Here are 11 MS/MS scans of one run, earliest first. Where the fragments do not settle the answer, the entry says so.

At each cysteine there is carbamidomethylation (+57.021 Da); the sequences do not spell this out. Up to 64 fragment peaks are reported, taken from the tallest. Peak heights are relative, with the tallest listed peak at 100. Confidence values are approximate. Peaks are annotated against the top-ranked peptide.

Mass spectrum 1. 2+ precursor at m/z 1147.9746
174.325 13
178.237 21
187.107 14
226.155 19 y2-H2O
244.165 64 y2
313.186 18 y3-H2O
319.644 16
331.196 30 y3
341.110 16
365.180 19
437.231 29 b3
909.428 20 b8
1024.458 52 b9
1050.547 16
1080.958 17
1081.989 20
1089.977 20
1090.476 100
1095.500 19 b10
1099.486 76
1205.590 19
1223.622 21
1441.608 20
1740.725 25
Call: WLHSGRGDDASEEGQNGS[Phospho]SPK picked at isotope +1
Estimated confidence: 0.35
Close rivals: WLHSGRGDDASEEGQNGSS[Phospho]PK picked at isotope +1 - 0.30; WLHSGRGDDAS[Phospho]EEGQN[Deamidated]GSSPK - 0.15; WLHSGRGDDAS[Phospho]EEGQNGSSPK picked at isotope +1 - 0.10; anything else - 0.10

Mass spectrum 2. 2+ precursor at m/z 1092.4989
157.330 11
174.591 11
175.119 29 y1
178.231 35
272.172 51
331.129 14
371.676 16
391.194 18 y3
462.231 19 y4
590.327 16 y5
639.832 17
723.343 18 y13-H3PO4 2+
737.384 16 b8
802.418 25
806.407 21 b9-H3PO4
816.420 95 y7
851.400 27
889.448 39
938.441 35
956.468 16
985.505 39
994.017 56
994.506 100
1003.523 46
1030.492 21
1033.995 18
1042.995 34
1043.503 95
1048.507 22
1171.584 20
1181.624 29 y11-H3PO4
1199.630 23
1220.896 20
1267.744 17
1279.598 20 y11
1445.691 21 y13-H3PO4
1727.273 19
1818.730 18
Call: LPSSPASPS[Phospho]PKGT[Phospho]PEKASER picked at isotope +1
Estimated confidence: 0.90
Intensity explained: 26%; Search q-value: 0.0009

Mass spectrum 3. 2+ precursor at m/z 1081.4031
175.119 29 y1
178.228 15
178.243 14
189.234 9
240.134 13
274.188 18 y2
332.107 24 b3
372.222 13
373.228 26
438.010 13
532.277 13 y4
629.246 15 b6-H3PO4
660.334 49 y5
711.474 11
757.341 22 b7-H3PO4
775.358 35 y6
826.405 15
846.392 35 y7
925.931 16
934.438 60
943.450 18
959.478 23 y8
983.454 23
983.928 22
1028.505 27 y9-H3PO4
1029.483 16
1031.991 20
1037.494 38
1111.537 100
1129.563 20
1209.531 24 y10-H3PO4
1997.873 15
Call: TDDVS[Phospho]EKT[Phospho]S[Phospho]LADQEEVR
Estimated confidence: 0.85
Close rivals: anything else - 0.15
Intensity explained: 40%; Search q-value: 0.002

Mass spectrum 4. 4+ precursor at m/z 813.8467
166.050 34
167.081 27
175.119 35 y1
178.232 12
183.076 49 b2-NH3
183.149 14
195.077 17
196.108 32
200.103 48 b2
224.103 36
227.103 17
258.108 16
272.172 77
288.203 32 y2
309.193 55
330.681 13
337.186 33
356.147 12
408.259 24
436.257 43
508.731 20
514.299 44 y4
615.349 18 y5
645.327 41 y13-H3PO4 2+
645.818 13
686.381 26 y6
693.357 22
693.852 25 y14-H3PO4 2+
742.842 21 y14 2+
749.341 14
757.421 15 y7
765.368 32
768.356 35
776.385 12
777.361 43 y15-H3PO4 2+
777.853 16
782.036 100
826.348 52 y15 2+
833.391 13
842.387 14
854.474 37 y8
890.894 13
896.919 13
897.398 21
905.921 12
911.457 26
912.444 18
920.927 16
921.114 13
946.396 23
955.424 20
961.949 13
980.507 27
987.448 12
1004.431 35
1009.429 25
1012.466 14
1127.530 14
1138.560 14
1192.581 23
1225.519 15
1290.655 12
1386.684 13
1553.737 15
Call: AQPSDNAPEKGNKS[Phospho]PS[Phospho]PPPDGS[Phospho]PAATPEIR
Estimated confidence: 0.65
Close rivals: AQPS[Phospho]DNAPEKGNKSPS[Phospho]PPPDGS[Phospho]PAATPEIR - 0.10; AQPS[Phospho]DNAPEKGNKS[Phospho]PSPPPDGS[Phospho]PAATPEIR - 0.05; anything else - 0.20
Same sequence; the site is what is uncertain.

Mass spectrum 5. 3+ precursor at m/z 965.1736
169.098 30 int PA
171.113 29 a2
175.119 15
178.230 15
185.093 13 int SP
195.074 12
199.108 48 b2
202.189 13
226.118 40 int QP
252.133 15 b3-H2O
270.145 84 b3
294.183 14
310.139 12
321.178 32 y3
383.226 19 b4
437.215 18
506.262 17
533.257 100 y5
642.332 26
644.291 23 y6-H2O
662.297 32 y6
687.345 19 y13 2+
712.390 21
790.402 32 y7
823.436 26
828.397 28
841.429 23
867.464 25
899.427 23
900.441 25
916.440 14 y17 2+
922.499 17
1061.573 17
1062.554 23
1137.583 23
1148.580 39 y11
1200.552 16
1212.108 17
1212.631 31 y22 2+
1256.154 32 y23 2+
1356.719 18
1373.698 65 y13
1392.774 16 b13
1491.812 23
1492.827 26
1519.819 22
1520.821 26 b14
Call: TPALSPQ[Deamidated]RPLTTQQPQSGTLKEPDSSK
Estimated confidence: 0.25
Close rivals: TPALSPQRPLTTQQ[Deamidated]PQSGTLKEPDSSK - 0.25; TPALSPQRPLTTQ[Deamidated]QPQSGTLKEPDSSK - 0.15; TPALSPQRPLTTQQPQSGTLKEPDSSK picked at isotope +1 - 0.15; anything else - 0.20

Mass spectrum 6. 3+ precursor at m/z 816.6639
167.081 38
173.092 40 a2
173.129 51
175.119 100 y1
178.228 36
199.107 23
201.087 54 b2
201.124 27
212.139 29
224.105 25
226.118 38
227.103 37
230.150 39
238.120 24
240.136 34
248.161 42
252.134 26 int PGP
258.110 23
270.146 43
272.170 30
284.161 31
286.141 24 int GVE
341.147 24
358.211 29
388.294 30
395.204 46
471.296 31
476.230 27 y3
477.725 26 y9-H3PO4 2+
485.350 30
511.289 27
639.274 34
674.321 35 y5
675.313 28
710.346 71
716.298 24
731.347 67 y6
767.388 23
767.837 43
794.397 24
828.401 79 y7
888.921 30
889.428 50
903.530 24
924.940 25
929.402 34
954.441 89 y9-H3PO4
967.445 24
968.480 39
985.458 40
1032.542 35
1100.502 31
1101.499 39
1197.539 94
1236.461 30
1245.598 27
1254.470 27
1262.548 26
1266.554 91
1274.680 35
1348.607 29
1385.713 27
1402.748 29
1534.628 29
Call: AEAENNSGVESSGYGS[Phospho]PGPTWDR picked at isotope +1
Estimated confidence: 0.90
Intensity explained: 23%

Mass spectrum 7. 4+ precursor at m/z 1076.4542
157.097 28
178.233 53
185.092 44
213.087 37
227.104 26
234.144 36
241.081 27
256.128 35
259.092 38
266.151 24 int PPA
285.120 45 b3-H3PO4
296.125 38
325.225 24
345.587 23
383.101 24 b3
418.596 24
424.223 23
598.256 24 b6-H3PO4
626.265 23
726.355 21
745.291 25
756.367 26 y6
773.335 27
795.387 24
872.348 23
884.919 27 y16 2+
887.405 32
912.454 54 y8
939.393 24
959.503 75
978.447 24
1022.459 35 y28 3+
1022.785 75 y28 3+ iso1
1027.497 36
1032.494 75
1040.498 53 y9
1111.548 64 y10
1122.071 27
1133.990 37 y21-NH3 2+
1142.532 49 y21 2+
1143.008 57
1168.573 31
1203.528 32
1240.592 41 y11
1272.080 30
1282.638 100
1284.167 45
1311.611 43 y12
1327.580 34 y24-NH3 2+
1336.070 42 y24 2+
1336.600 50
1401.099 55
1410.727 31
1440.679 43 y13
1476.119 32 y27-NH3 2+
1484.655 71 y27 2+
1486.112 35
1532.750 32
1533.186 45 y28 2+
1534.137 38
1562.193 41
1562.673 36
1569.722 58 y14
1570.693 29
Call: NS[Phospho]TPSEPDSGQGPPAEEEEGEEEAAKEEAEAQGVRDHESL picked at isotope +1
Estimated confidence: 0.45
Close rivals: NST[Phospho]PSEPDSGQGPPAEEEEGEEEAAKEEAEAQGVRDHESL picked at isotope +1 - 0.40; anything else - 0.15
Same sequence; the site is what is uncertain.

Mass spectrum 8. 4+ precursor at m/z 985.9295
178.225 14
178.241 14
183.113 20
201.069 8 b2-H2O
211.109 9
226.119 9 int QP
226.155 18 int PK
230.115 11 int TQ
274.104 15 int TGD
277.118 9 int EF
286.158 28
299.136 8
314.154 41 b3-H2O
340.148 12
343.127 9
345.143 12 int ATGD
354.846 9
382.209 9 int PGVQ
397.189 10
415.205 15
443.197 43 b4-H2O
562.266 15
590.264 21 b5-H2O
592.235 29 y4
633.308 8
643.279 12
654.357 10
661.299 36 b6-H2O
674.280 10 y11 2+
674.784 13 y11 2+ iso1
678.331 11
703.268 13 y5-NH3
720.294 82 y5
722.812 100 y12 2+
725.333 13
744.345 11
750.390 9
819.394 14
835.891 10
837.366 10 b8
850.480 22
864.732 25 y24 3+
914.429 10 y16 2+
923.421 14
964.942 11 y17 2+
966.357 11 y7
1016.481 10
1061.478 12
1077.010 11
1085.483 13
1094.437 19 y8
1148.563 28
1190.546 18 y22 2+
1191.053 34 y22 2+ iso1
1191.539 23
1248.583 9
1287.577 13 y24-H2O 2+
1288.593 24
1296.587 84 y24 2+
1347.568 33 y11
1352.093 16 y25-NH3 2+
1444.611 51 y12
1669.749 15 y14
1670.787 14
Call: MSLEFATGDS[Phospho]TQPN[Deamidated]GGLSHTGTPKPPGVQMDQPCCR picked at isotope +1
Estimated confidence: 0.50
Close rivals: MS[Phospho]LEFATGDSTQPNGGLSHTGTPKPPGVQMDQPCCR picked at isotope +2 - 0.40

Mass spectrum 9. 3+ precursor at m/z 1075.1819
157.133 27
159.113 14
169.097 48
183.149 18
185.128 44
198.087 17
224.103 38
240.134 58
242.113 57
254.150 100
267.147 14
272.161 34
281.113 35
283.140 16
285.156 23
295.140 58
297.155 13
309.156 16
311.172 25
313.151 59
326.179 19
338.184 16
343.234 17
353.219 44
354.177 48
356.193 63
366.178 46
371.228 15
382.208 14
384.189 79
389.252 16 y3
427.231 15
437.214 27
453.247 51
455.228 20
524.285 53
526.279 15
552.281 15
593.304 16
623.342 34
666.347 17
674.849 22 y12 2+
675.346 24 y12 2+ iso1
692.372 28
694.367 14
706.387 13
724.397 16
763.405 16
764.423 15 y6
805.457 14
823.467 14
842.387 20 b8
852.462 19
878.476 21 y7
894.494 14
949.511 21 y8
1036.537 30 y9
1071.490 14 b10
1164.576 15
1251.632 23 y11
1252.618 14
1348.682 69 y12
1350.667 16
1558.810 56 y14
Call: MHSSVTQATQTS[Phospho]PEVPLPSQSANFLDITR picked at isotope +1
Estimated confidence: 0.70
Close rivals: MHSSVTQATQT[Phospho]SPEVPLPSQSANFLDITR picked at isotope +1 - 0.15; anything else - 0.15
Same sequence; the site is what is uncertain.

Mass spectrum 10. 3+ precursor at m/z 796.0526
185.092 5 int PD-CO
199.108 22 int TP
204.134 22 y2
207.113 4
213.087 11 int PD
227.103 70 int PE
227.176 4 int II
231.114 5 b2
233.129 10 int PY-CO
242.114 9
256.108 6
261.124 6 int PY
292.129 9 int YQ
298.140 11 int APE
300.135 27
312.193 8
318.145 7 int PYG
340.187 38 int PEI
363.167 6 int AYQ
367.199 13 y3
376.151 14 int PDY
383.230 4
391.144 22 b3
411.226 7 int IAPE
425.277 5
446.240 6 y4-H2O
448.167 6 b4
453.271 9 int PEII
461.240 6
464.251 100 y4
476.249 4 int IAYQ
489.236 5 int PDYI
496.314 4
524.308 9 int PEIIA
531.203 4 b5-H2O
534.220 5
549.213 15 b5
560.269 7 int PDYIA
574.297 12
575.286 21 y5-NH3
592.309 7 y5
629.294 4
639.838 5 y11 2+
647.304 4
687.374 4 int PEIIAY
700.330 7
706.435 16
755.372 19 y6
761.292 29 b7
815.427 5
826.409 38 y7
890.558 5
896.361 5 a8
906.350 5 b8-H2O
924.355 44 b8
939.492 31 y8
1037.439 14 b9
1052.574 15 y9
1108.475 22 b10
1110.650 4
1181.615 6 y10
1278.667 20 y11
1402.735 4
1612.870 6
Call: T[Dehydrated]FCGTPDYIAPEIIAYQPYGK
Estimated confidence: 0.85
Close rivals: anything else - 0.15
Intensity explained: 84%

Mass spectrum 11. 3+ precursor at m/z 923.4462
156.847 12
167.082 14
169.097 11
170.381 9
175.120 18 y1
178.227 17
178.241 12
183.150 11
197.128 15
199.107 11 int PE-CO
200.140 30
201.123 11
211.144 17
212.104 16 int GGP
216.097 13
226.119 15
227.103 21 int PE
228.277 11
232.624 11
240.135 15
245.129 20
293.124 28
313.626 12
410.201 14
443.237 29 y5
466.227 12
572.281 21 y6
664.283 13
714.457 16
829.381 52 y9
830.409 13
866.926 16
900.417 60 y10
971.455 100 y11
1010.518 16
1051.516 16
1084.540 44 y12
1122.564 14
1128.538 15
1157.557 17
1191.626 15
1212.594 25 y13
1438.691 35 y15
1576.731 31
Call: FIEHYAQLGPSSPEQLAAGAEEGGGPR
Estimated confidence: 0.90
Intensity explained: 47%; Termini: one end was not made by the enzyme

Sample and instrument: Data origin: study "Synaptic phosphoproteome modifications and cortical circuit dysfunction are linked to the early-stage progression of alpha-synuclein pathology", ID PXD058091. Species sampled: Mus musculus. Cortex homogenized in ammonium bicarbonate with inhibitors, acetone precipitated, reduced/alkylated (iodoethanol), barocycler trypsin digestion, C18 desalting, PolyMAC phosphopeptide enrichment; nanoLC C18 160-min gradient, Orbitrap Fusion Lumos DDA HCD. Sample details: strain: C57; material: sensorimotor cortex homogenate; treatment: monomeric alpha-synuclein (control); time: 3 months post-injection; extract: phosphopeptide enrichment (PolyMAC). Cleaved with trypsin. Setup: Orbitrap Fusion Lumos, HCD.